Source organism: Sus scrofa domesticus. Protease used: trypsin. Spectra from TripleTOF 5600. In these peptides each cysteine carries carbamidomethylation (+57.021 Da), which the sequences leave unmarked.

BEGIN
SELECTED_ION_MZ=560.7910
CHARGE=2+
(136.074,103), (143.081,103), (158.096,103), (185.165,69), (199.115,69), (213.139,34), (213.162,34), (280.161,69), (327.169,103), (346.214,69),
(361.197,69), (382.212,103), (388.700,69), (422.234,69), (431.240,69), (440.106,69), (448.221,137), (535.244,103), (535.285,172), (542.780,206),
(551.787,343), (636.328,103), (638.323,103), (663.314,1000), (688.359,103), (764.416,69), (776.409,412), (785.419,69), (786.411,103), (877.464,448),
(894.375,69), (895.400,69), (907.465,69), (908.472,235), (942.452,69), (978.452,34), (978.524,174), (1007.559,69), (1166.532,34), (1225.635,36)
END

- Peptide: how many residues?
  Peptide length = 10 residues.

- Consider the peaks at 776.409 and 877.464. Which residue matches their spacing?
  For a gap of 101.055, the match is threonine (T), with residue mass 101.048.

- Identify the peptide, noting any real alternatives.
  AATTIQSSWR
Assignment confidence: secure

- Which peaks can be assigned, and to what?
  b2 at 143.081, b4-H2O at 327.169, y2 at 361.197, y6++ at 388.700, prec-H2O++ at 551.787, y5 at 663.314, y6 at 776.409, y7 at 877.464

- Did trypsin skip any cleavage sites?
  No missed cleavages.